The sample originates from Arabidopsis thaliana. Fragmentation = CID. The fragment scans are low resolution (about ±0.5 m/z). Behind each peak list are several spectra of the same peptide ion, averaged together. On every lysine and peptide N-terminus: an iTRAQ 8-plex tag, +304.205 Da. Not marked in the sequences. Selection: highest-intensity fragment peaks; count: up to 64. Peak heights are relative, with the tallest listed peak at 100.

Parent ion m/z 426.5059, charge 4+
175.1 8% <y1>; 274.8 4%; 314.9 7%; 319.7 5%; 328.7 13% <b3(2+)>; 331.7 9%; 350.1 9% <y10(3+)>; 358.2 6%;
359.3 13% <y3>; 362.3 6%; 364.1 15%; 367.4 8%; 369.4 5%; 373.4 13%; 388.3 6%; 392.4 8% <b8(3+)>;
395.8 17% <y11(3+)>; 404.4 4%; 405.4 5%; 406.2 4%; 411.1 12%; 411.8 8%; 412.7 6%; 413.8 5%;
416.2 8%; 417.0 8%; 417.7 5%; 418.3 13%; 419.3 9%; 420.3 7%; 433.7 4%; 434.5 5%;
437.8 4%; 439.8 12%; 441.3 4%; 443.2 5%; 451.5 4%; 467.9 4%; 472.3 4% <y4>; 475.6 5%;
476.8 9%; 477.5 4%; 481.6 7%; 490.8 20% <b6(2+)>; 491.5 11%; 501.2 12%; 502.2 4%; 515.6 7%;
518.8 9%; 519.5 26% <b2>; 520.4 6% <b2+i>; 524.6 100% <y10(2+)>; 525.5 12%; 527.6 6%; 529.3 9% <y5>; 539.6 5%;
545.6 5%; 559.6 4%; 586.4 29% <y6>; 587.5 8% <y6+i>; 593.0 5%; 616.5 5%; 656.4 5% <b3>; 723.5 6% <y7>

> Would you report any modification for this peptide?
No, there is none to report.

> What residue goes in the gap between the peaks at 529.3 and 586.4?
The residue matching the gap of 57.1 is glycine (G), residue mass 57.0.

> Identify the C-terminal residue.
Arginine, i.e. R.

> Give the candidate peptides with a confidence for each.
TLHPNIHGGILAR
Posterior probability: 0.99

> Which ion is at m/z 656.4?
At m/z 656.4 the ion is b3, which denotes the first 3 residues (TLH), charge 1+.